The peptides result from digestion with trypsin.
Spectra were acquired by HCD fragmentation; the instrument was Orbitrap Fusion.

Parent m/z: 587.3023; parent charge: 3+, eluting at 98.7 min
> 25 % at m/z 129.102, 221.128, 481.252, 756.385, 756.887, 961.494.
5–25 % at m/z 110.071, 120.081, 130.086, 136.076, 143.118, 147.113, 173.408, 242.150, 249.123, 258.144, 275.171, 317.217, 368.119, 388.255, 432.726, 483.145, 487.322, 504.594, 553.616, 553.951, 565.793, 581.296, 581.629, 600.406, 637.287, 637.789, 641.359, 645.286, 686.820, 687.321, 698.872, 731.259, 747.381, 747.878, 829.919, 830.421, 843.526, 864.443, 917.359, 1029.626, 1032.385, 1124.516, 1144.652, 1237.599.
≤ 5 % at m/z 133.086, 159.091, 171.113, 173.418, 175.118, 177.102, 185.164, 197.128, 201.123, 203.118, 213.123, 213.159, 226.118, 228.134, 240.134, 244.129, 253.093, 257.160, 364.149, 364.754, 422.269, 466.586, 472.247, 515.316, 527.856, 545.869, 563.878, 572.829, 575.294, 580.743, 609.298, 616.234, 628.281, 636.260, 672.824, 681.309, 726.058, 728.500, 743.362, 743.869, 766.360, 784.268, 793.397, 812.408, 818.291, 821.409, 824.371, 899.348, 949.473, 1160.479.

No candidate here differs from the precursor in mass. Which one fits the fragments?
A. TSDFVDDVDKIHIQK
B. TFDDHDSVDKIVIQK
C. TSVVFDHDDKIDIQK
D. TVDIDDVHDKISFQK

(B)

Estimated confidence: 0.99
Ions assigned: 110.071 imm. H; 120.081 imm. F; 129.102 y1-H2O; 130.086 y1-NH3; 147.113 y1; 185.164 int. IV-CO; 213.159 int. IV; 221.128 a2; 242.150 int. IQ; 244.129 int. DK; 249.123 b2; 253.093 int. DH; 257.160 y2-H2O; 258.144 y2-NH3; 275.171 y2; 364.149 b3; 364.754 y6++; 368.119 int. DDH; 388.255 y3; 422.269 y7++; 483.145 int. DDHD; 487.322 y4; 504.594 y13+++; 515.316 y9++; 553.616 y14+++; 553.951 y14+++ isotope; 572.829 y10++; 580.743 b10++; 581.296 parent-H2O+++; 600.406 y5; 616.234 b5; 628.281 b11-H2O++; 637.287 b11++; 637.789 b11++ isotope; 641.359 y11++; 686.820 b12++; 687.321 b12++ isotope; 698.872 y12++; 728.500 y6; 731.259 b6; 743.362 b13++; 743.869 b13++ isotope; 747.381 y13-H2O++; 747.878 y13-NH3++; 756.385 y13++; 756.887 y13++ isotope; 818.291 b7; 821.409 y14-NH3++; 829.919 y14++; 830.421 y14++ isotope; 843.526 y7; 899.348 b8-H2O; 917.359 b8; 1029.626 y9; 1032.385 b9; 1144.652 y10; 1160.479 b10